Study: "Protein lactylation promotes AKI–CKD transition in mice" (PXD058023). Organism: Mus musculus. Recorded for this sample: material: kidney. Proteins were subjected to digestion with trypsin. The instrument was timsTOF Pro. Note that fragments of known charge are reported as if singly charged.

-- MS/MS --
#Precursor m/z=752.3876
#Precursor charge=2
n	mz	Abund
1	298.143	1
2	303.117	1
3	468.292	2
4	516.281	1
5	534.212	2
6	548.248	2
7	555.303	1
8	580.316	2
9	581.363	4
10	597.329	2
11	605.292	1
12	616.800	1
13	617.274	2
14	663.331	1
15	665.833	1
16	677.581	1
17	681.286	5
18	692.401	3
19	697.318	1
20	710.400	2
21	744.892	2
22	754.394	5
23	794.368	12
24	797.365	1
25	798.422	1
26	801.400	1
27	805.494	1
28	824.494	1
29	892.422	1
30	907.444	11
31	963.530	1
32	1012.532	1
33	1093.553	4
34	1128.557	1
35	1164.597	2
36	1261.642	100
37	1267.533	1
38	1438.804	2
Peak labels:
- y4, 534.212
- y5, 681.286
- y6, 794.368
- y7, 907.444
- y8, 1093.553
- y9, 1164.597
- y10, 1261.642
- b5, 597.329
- b6, 710.400
- b6-H2O, 692.401
- b7-H2O, 805.494
- internal-PAK(cm)II, 581.363
Possible sequences: {"EIPAK(cm)IIFEDDR": "75%"}
Observed mass: 1502.761 Da